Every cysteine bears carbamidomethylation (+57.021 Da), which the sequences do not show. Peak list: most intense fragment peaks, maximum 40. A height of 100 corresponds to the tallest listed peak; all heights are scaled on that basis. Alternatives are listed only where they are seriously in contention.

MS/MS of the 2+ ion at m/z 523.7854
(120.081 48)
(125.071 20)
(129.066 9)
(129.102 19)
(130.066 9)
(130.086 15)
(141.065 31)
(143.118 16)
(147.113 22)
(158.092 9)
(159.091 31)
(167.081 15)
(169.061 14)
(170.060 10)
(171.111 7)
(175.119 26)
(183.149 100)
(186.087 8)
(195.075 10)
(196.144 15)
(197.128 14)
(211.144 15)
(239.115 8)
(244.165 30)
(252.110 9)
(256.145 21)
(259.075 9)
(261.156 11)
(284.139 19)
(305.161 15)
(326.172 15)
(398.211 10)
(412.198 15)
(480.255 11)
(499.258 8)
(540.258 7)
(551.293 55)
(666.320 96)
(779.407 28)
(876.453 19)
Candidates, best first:
- VAPIDASAFR - very strong, 99%
PTMs: none
Elemental formula: C47H75N13O14
Monoisotopic mass: 1045.5556 Da
Precursor error: +0.6 ppm
Backbone bonds with an ion: 6 of 9
From protein: Outer-membrane lipoprotein carrier protein (lolA, B4EV91)
Position in protein: 179-188
Organism: Proteus mirabilis
Order taken from the database: V1-A2, S7-F9
Marked peaks: imm. F at 120.081; a2 at 143.118; y1-NH3 at 158.092; b2 at 171.111; y1 at 175.119; y2-NH3 at 305.161; int PID at 326.172; y4 at 480.255; y5 at 551.293; y6 at 666.320; y7 at 779.407; y8 at 876.453

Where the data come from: Species listed for the study: Candida albicans and Proteus mirabilis HI4320. For digestion, trypsin was used. Recorded on Q Exactive HF.